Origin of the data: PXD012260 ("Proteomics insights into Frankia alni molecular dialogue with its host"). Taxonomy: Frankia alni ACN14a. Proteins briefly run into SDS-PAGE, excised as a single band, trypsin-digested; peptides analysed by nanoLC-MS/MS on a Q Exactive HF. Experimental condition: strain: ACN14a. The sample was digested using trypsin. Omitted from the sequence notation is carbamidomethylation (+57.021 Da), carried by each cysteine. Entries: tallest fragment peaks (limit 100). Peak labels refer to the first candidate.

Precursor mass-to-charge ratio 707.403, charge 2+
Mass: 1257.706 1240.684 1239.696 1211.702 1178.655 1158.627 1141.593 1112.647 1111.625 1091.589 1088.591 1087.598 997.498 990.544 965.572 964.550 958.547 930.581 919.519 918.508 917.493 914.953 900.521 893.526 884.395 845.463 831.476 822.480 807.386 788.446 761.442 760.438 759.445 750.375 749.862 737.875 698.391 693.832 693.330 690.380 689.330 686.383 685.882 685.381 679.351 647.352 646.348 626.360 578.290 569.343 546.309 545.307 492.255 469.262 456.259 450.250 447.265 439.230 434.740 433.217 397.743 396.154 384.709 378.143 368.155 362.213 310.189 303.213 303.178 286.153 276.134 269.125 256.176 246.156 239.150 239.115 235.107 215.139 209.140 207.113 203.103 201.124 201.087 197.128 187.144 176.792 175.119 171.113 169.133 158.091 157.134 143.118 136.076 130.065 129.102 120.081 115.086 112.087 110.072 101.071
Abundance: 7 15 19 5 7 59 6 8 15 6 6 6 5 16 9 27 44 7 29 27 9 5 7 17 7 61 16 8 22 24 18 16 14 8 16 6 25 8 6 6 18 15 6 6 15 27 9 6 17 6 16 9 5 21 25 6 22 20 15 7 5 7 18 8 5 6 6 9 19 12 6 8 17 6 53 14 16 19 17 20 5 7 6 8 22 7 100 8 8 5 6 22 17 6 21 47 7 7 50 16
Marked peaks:
175.119  y(1) +R
303.178  y(2) +Q
450.250  y(3) +F
788.446  y(7)
845.463  y(8) +G
958.547  y(9) +I
1087.598  y(10) +E
1158.627  y(11) +A
256.176  b(2) +VR
456.259  b(4) +AE
569.343  b(5) +I
626.360  b(6) +G
362.213  b(7)++ +P
822.480  b(8) +V
893.526  b(9) +A
447.265  b(9)++
964.550  b(10) +A
1111.625  b(11) +F
1239.696  b(12) +Q
158.091  y(1)-NH3
286.153  y(2)-NH3
433.217  y(3)-NH3
1141.593  y(11)-NH3
239.150  b(2)-NH3
310.189  b(3)-NH3
439.230  b(4)-NH3
698.391  precursor-H2O++
143.118  int. IG-CO
169.133  int. PV-CO
171.113  int. IG
197.128  int. PV
201.087  int. AE
276.134  int. FQ
101.071  immonium Q
112.087  immonium R-NH3
120.081  immonium F
Best candidate: VRAEIGPVAAFQR (99%)
Calculated mass: 1412.7888 Da
Matched intensity: 49%
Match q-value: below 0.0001
From protein: Acetyl-CoA synthetase of the propionate catabolism operon with firefly luciferase-like ATPase domain (prpE, Q0RTP1)
Protein positions: 589-601
Protein's organism: Frankia alni